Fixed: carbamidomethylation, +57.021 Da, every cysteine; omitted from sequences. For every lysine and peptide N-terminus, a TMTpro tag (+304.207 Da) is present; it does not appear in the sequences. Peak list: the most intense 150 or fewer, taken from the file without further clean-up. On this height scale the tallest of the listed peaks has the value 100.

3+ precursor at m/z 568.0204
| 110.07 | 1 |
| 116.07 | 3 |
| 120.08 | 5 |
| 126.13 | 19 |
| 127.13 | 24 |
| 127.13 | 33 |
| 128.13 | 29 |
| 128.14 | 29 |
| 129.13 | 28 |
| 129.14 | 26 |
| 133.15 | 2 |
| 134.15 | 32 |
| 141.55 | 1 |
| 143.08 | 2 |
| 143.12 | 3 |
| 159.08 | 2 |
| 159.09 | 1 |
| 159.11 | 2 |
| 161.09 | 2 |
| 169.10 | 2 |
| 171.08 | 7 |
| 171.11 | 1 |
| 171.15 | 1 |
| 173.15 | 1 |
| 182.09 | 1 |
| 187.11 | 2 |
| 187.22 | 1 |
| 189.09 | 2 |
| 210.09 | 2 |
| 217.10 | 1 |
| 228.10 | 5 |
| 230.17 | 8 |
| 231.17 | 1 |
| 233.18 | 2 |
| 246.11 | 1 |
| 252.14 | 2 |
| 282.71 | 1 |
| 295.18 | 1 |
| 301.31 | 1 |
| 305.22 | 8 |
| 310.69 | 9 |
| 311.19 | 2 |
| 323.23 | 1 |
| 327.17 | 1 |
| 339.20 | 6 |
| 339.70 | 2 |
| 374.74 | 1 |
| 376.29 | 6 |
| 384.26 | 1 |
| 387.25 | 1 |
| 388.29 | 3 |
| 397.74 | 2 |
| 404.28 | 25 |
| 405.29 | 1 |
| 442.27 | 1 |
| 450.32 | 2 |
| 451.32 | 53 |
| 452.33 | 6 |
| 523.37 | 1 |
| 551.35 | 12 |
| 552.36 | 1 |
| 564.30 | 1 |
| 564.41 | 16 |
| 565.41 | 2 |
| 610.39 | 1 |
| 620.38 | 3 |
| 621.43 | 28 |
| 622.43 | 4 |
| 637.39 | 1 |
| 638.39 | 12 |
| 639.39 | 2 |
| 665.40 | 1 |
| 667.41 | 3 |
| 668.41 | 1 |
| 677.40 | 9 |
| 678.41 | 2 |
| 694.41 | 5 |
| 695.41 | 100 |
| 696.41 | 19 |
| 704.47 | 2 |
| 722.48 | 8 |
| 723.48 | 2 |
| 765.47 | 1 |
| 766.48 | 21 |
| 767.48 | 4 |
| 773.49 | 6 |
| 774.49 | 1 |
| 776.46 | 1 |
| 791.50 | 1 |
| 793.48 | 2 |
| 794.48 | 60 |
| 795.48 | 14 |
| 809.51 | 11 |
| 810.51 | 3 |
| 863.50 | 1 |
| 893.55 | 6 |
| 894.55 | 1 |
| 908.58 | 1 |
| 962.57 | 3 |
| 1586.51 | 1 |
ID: VFSGVVSTGLK (prob. 0.99)
Elemental formula: C66[13C]14H134N14[15N]4O21
Calculated monoisotopic mass: 1701.0322 Da
Precursor error: +4.2 ppm
Explained intensity: 89%
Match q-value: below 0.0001
Protein: Elongation factor 2 (Eef2, P58252)
Position in protein: 416-426
Species: Mus musculus
Precursor neutral mass: 1701.039 Da
Peak assignments:
120.08,immonium F
126.13,reporter
127.13,reporter
127.13,reporter
128.13,reporter
128.14,reporter
129.13,reporter
129.14,reporter
133.15,reporter
134.15,reporter
143.12,int. GL-CO
159.08,int. TG
159.11,int. VS-CO
161.09,int. ST-CO
169.10,int. VS-H2O
171.08,int. ST-H2O
171.11,int. GL
187.11,int. VS
189.09,int. ST
228.10,int. STG-H2O
246.11,int. STG
282.71,y2(2+)
305.22,cleaved tag
376.29,a1
404.28,b1
405.29,b1+i
451.32,y1
452.33,y1+i
551.35,b2
552.36,b2+i
564.41,y2
565.41,y2+i
610.39,a3
621.43,y3
622.43,y3+i
638.39,b3
639.39,b3+i
677.40,b4-H2O
678.41,b4-H2O+i
695.41,b4
696.41,b4+i
704.47,y4-H2O
722.48,y4
723.48,y4+i
766.48,a5
767.48,a5+i
776.46,b5-H2O
791.50,y5-H2O
794.48,b5
795.48,b5+i
809.51,y5
810.51,y5+i
893.55,b6
894.55,b6+i
908.58,y6
962.57,b7-H2O

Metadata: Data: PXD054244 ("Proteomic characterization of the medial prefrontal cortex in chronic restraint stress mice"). In terms of species, the sample is from Mus musculus. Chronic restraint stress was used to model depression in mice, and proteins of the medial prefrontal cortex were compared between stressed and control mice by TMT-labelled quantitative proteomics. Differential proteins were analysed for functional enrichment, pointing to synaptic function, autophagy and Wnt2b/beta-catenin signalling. Conditions of this sample: material: medial prefrontal cortex. The sample was digested using trypsin. The mass spectrometer was Orbitrap Fusion Lumos.